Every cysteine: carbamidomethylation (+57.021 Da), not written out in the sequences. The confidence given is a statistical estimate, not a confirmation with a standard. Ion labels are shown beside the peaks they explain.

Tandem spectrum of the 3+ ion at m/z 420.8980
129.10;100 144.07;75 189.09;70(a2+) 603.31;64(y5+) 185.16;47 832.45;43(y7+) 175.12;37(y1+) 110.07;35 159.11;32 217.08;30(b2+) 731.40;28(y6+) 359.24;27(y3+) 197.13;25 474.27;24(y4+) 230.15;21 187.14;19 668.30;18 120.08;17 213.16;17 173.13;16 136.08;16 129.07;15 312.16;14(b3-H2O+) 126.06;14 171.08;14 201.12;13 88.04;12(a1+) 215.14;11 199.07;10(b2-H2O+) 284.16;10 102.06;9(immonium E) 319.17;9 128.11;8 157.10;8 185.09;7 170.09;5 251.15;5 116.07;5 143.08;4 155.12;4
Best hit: DTIVTKEDALR (confident)
Modifications: none; Chemical formula: C53H93N15O20; Calculated mass: 1259.6721 Da; Precursor mass error: +0.0 ppm; Matched intensity: 39%; Neutral mass: 1259.672 Da

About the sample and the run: The origin of the sample is Microbacterium sp. Sample conditions: strain: HG3. The digestion used trypsin. Instrument of acquisition: Q Exactive HF.